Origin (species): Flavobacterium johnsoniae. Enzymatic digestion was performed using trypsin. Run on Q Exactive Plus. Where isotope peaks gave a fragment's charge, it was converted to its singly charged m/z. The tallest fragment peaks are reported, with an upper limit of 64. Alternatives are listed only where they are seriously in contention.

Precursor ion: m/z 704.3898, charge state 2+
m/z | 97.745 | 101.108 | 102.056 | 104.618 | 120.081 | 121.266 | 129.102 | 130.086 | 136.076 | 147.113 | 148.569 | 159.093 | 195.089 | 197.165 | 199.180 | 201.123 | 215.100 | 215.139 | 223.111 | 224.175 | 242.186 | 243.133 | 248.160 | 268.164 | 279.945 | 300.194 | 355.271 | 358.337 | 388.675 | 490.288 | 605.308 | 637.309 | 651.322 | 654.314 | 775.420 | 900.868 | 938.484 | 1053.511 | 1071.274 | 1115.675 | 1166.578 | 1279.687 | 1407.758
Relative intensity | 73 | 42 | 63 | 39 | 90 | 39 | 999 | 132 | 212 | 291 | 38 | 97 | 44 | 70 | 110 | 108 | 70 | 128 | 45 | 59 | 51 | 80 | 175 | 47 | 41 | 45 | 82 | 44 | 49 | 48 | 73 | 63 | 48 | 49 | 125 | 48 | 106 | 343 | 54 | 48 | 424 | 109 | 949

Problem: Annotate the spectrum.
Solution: 147.113 -> y1 | 248.160 -> y2 | 490.288 -> y4 | 775.420 -> y7 | 938.484 -> y8 | 1053.511 -> y9 | 1279.687 -> y11 | 242.186 -> b2 | 355.271 -> b3 | 129.102 -> y1-18 | 130.086 -> y1-17 | 224.175 -> b2-18 | 101.108 -> a1 | 102.056 -> imm. E | 136.076 -> imm. Y

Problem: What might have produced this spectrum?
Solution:
1) KLIDYAVDELTK: 99%

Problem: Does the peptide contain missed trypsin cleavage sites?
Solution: Missed cleavage count: 1; located after K1.

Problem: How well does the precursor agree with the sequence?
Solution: The m/z should be 704.3901 in theory, so the error is -0.5 ppm.